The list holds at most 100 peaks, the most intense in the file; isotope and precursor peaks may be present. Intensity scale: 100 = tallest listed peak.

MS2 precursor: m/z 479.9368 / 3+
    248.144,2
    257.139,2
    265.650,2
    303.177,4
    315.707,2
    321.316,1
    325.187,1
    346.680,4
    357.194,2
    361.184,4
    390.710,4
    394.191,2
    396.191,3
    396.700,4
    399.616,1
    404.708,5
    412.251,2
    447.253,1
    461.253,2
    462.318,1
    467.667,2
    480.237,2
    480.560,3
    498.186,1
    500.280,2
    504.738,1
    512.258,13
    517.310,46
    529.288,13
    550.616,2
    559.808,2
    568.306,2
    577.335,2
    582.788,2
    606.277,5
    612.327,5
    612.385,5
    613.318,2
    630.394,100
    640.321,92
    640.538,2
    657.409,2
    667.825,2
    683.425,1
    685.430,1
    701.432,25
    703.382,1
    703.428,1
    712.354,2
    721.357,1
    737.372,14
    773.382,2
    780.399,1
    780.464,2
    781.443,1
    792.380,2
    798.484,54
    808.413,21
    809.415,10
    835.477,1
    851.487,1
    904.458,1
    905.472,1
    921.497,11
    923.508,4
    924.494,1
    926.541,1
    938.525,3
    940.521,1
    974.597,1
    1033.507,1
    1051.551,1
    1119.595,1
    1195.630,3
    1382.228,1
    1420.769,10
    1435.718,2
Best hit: FHINQPALK[hydroxyisobutyryl]QR, 90%
PTMs: hydroxyisobutyrylation on K9 | Theoretical neutral mass: 1436.7888 Da | Error: -0.2 ppm | Explained intensity: 77% | Source protein: Outer mitochondrial transmembrane helix translocase (Atad1, Q9D5T0) | Location: 255-265 | Species: Mus musculus | Measured neutral mass: 1436.789 Da | Residues the ladder does not order: F1-H2, I3-N4, Q10-R11
Fragment matches:
- 630.394: y4
- 640.321: b5
- 798.484: y6
- 517.310: y3
- 701.432: y5
- 808.413: b7
- 737.372: b6
- 512.258: b4
- 921.497: b8
- 809.415: b7 isotope
- 612.327: a5
- 404.708: b7^2
- 612.385: y4-18
- 303.177: y2
- 396.191: b7-17^2
- 257.139: a2
- 461.253: b8^2
- 500.280: y3-17
- 577.335: y9^2
- 559.808: b9-17^2
- 904.458: b8-17
- 926.541: y7

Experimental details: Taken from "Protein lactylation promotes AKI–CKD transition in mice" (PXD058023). Species sampled: Mus musculus. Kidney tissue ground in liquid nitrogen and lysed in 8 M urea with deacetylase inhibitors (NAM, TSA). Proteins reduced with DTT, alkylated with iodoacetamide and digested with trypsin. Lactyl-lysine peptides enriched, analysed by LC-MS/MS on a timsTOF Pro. Recorded for this sample: material: kidney. The digesting enzyme was trypsin. Measured on timsTOF Pro. The software merged each recognised isotope cluster into one peak at charge 1.